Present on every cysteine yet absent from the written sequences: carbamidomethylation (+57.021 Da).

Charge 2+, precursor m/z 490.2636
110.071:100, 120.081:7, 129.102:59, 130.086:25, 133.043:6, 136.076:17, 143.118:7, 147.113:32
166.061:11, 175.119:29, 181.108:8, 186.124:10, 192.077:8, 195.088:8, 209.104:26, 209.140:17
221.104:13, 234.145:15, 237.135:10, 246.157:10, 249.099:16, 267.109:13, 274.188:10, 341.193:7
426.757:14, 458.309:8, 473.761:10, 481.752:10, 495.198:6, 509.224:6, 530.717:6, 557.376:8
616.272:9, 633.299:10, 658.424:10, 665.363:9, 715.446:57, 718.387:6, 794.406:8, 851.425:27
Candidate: KGEFGNISK
Estimated confidence: high
Chemical formula: C43H70N12O14 | Calculated monoisotopic mass: 978.5134 Da | Precursor mass error: -0.8 ppm | Cleavages seen: 6 of 8 | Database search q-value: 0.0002 | Precursor neutral mass: 978.513 Da | Order not fixed by the main ion series: F4-N6
Fragment assignments: 147.11 (y1), 234.15 (y2), 665.36 (y6), 794.41 (y7), 851.43 (y8), 186.12 (b2), 633.30 (b6), 129.10 (y1-H2O), 130.09 (y1-NH3), 616.27 (b6-NH3), 481.75 (parent-NH3²⁺), 120.08 (imm(F))

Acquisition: The enzyme used for digestion was trypsin. Peptides were fragmented with HCD and the spectra were recorded on Orbitrap Exploris 480.